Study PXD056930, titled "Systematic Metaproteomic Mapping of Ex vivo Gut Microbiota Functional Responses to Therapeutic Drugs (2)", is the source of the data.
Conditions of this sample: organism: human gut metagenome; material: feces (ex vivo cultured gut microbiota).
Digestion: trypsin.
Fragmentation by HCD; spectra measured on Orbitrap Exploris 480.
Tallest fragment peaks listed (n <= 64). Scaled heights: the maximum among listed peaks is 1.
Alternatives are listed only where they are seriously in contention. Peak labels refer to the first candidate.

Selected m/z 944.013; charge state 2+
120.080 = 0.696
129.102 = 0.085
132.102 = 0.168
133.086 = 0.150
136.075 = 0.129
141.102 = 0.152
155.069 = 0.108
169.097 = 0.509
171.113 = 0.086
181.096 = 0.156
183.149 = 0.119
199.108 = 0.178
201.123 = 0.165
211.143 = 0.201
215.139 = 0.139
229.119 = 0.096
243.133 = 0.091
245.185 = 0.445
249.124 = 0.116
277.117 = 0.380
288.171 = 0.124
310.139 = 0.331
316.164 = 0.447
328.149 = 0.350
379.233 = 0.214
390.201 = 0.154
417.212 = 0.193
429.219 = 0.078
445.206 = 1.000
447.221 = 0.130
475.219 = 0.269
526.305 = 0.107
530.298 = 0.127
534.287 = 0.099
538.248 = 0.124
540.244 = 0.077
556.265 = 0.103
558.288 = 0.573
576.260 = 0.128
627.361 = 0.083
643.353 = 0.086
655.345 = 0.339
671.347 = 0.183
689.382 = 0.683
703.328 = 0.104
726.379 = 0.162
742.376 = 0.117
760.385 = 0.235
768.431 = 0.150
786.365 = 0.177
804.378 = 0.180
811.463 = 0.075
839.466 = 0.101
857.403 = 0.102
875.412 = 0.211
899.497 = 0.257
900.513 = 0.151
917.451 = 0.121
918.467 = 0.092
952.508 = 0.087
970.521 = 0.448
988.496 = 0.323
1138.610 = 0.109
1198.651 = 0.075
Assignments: 132.10 -> y1, 245.19 -> y2, 689.38 -> y6, 229.12 -> b2, 556.27 -> b5, 703.33 -> b6, 804.38 -> b7, 917.45 -> b8, 988.50 -> b9, 1198.65 -> b11, 538.25 -> b5-H2O, 786.37 -> b7-H2O, 201.12 -> a2, 310.14 -> internal PTE-H2O, 316.16 -> internal PAF, 328.15 -> internal PTE, 379.23 -> internal APLP, 390.20 -> internal FEL, 445.21 -> internal PAFE, 475.22 -> internal PTEF, 526.31 -> internal PLPAF, 558.29 -> internal PAFEL, 655.35 -> internal PLPAFE, 120.08 -> Imm-F
Sequence: DLPTEFTLAPLPAFELI
Probability: 99%
Other contenders: -
Elemental formula: C91H139N17O26; Calculated mass: 1886.0077 Da; Intensity explained: 54%; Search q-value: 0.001